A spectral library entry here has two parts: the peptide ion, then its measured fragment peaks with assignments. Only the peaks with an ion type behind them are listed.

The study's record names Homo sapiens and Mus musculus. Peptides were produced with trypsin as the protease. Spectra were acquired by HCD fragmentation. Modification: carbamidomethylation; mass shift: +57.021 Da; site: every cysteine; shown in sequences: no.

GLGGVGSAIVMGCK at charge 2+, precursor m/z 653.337
104.05 119 imm M
129.10 516 y1-H2O
130.09 127 y1-NH3
143.12 880 a2
147.11 330 y1
171.11 374 b2
228.13 205 b3
257.16 168 a4
271.14 239 int. GGVG
285.16 297 b4
307.14 139 y2
364.16 317 y3
495.21 519 y4
594.27 364 y5
778.40 141 y7
865.43 179 y8
922.45 999 y9
1135.55 201 y12
How sure: 99%

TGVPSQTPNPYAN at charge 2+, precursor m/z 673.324
101.07 216 imm Q
133.06 667 y1
136.08 999 imm Y
159.08 301 b2
187.07 336 y2-NH3
204.10 364 y2
258.15 263 b3
464.21 266 y4
671.34 174 b7
675.31 217 y6
882.43 352 b9
How sure: 99%